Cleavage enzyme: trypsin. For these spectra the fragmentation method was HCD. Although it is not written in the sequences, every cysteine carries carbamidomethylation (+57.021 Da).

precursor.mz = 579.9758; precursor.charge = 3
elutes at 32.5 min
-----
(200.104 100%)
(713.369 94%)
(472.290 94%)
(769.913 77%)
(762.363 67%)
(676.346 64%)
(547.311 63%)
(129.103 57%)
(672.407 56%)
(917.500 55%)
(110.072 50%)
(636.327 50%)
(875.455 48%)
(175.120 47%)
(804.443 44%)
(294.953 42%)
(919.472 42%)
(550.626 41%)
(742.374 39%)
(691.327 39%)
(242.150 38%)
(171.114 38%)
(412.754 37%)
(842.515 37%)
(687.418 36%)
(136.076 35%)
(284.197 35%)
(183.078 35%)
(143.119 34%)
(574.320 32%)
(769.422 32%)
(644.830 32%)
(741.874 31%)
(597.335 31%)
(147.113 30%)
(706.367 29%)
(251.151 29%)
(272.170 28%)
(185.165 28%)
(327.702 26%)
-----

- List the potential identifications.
  #1 AQIHQQIDKELQMR (secure)

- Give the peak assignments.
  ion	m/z
H immonium	110.072
y1	175.120
b2-NH3	183.078
b2	200.104
y10-NH3²⁺	636.327
y5	676.346
b6	706.367
y11²⁺	713.369
y12²⁺	769.913
y6	804.443
y7	919.472

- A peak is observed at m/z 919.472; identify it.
  The peak at m/z 919.472 is y7: the last 7 residues (DKELQMR), charge 1+.